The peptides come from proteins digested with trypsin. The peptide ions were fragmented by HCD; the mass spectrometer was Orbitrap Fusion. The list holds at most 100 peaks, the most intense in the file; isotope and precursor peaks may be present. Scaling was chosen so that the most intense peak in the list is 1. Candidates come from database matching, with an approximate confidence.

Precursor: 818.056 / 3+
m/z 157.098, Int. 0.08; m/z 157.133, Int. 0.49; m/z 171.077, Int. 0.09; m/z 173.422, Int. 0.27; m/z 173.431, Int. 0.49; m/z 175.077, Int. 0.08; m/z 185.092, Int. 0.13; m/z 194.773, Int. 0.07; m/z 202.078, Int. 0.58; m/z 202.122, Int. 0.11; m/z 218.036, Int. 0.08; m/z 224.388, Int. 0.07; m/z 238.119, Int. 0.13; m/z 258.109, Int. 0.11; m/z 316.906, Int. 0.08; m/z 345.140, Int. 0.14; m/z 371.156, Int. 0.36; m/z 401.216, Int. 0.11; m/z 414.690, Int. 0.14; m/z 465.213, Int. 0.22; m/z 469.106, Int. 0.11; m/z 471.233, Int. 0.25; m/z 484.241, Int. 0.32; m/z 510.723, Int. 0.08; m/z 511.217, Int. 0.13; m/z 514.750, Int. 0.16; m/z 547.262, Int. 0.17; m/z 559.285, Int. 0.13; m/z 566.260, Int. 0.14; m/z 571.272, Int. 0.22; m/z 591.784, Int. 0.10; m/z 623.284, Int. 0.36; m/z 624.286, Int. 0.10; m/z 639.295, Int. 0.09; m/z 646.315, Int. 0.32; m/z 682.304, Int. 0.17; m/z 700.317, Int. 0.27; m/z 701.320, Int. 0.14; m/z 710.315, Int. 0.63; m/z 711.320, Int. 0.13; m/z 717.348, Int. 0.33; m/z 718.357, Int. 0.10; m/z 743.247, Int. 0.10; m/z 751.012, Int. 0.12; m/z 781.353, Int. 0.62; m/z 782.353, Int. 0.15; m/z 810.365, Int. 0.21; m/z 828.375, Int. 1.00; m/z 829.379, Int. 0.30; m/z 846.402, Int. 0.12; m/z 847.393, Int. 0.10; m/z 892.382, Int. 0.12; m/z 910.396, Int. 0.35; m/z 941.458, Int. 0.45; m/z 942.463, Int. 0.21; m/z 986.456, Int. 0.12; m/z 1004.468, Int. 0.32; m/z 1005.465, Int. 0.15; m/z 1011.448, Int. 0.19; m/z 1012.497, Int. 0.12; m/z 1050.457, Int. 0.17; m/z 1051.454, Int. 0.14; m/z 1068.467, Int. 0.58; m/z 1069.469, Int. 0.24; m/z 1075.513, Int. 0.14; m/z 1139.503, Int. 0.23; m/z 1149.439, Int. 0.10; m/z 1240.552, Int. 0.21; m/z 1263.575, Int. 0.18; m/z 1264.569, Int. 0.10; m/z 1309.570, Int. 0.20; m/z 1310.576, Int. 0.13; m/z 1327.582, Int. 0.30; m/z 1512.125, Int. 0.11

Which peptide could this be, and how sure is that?
AIPSADLSEQISTAGTEASGTGNM[+15.9949]K (high, 99%)

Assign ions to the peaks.
m/z 710.315: y7
m/z 781.353: y8
m/z 1068.467: y11
m/z 157.133: a2
m/z 623.284: y6
m/z 371.156: internal PSAD
m/z 910.396: y9
m/z 646.315: y7-CH4SO
m/z 1004.468: y11-CH4SO
m/z 484.241: internal PSADL
m/z 1327.582: y14
m/z 1069.469: y11 isotope
m/z 1139.503: y12
m/z 465.213: y4
m/z 571.272: internal PSADLS
m/z 1240.552: y13
m/z 1309.570: y14-H2O
m/z 1011.448: y10
m/z 1050.457: y11-H2O
m/z 782.353: y8 isotope
m/z 1005.465: y11-CH4SO isotope
m/z 566.260: y5
m/z 345.140: internal SEQ
m/z 1051.454: y11-H2O isotope
m/z 559.285: y6-CH4SO
m/z 711.320: y7 isotope
m/z 1310.576: y14-H2O isotope
m/z 892.382: y9-H2O
m/z 846.402: y9-CH4SO
m/z 1012.497: b10
m/z 401.216: y4-CH4SO
m/z 624.286: y6 isotope

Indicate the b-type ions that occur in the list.
b10.

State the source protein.
Alpha-1,4 glucan phosphorylase (pygma, A0A1S3L2W8, Salmo salar), residues 657 to 681.